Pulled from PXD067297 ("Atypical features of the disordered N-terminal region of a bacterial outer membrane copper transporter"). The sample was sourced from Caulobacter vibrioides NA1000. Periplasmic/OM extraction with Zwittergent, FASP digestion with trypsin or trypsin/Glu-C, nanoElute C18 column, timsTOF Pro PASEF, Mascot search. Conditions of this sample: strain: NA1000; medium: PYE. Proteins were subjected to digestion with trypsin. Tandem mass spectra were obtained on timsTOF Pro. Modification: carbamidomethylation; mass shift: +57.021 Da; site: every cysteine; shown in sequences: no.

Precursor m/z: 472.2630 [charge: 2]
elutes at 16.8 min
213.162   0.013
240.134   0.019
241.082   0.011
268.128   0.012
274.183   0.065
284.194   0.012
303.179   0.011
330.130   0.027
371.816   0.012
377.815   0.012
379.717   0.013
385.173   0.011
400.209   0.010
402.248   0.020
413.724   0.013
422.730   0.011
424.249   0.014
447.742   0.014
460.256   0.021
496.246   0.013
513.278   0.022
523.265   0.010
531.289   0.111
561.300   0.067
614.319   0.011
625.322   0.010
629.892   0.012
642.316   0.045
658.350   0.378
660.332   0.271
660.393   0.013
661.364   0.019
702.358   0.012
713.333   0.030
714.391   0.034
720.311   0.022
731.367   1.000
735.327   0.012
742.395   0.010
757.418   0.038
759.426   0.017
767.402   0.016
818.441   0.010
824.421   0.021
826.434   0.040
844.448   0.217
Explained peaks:
y2: 303.179
y3: 402.248
y4: 531.289
y5: 660.332
y6: 731.367
y7: 844.448
y7++: 422.730
b2: 213.162
b3: 284.194
y4-H2O: 513.278
y5-H2O: 642.316
y7-H2O: 826.434
y7-H2O++: 413.724
int. AEE: 330.130
Candidate sequences:
  VLAEEVQR - near certain
Modifications: none
Precursor error: -2.1 ppm
Share of listed intensity explained: 65%
Bonds covered: 6 of 7
From protein: Pyridoxal phosphate homeostasis protein (CCNA_03861, A0A0H3CCP0)
Species: Caulobacter vibrioides